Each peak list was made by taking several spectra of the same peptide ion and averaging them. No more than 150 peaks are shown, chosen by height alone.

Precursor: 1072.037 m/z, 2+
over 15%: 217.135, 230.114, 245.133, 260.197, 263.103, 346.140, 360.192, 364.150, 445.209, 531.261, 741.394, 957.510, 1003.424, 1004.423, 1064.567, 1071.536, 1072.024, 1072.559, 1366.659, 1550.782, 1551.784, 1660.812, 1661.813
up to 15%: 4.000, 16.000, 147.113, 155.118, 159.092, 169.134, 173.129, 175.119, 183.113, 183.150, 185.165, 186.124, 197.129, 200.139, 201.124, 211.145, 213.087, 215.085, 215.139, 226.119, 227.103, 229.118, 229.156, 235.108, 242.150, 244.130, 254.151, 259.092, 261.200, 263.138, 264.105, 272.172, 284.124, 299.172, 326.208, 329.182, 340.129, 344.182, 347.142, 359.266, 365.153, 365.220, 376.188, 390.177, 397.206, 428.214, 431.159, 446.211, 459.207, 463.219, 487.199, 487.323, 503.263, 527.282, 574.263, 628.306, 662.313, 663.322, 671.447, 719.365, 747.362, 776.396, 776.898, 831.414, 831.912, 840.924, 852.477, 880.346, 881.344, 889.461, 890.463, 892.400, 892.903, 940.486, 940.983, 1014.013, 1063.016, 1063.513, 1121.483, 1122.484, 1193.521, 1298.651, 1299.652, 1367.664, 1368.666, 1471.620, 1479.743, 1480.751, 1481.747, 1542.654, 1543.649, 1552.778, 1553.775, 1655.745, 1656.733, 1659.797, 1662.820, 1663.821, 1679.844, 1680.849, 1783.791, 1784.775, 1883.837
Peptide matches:
* DFTVQALCPECHQALQVLK (very high)
Calculated mass: 2142.0602 Da; Cleavages seen: 9 of 18; Order taken from the database: D1-F2, Q5-A6, L7-Q13, A14-L15
Interpreted peaks: 1072.024: parent++, 346.140: b3-H2O, 364.150: b3, 445.209: b4-H2O, 741.394: y13++, 260.197: y2, 263.103: b2, 147.113: y1, 235.108: a2, 359.266: y3, 662.313: b6, 347.142: b3-H2O isotope, 487.323: y4, 446.211: b4-H2O isotope, 463.219: b4, 365.153: b3 isotope, 663.322: b6 isotope, 671.447: y6, 329.182: int. TVQ, 299.172: int. VQA, 261.200: y2 isotope, 264.105: b2 isotope, 840.924: y15++

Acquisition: This sample is of Escherichia coli origin. Fragmented by HCD.